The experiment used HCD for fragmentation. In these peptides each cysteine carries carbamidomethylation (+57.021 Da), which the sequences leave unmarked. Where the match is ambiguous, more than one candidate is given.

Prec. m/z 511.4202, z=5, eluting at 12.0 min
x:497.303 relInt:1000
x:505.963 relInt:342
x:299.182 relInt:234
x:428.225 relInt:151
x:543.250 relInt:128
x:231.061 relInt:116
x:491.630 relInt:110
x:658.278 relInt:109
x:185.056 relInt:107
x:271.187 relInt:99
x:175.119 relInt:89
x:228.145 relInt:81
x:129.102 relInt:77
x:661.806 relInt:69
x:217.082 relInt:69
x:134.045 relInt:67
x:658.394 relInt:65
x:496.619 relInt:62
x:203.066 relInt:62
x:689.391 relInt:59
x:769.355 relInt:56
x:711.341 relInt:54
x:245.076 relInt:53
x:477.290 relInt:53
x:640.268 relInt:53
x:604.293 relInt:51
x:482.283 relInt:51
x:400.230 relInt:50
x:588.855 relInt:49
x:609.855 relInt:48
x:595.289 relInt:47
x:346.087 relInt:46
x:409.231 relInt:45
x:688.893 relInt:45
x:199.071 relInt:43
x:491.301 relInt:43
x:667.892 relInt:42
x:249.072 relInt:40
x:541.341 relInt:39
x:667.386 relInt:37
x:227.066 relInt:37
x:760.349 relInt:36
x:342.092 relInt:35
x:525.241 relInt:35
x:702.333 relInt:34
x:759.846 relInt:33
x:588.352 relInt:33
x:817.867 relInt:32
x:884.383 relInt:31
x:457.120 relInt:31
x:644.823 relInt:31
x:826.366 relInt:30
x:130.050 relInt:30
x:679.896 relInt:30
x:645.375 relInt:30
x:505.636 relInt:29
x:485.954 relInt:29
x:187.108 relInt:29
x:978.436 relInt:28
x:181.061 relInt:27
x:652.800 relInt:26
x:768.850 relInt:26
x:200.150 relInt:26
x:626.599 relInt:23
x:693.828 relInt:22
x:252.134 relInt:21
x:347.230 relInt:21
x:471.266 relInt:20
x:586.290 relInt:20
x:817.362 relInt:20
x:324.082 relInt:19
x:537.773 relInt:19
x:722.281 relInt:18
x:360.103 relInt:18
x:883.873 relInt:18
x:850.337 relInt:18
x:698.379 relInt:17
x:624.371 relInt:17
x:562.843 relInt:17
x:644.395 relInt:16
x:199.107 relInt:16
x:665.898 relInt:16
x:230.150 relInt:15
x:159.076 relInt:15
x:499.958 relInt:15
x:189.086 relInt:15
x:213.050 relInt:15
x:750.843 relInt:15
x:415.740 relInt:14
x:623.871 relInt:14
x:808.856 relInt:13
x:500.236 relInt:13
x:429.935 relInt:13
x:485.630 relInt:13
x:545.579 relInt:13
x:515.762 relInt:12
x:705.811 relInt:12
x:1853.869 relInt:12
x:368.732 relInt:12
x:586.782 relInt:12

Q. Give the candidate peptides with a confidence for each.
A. RAAEDDEDDDVDTKKQKTDEDD (confidence 99%)

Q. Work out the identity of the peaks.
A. 134.045 [y1 +D], 249.072 [y2 +D], 722.281 [y6], 850.337 [y7 +Q], 978.436 [y8 +K], 604.293 [y10 2+ +TK], 661.806 [y11 2+ +D], 711.341 [y12 2+ +V], 768.850 [y13 2+ +D], 826.366 [y14 2+ +D], 883.873 [y15 2+ +D], 228.145 [b2 +RA], 299.182 [b3 +A], 428.225 [b4 +E], 543.250 [b5 +D], 658.278 [b6 +D], 231.061 [y2-H2O], 360.103 [y3-H2O], 595.289 [y10-H2O 2+], 652.800 [y11-H2O 2+], 702.333 [y12-H2O 2+], 759.846 [y13-H2O 2+], 817.362 [y14-H2O 2+], 525.241 [b5-H2O], 640.268 [b6-H2O], 200.150 [a2], 271.187 [a3], 400.230 [a4], 346.087 [int(DDD)], 760.349 [y13-H2O 2+ iso1], 817.867 [y14-H2O 2+ iso1], 884.383 [y15 2+ iso1]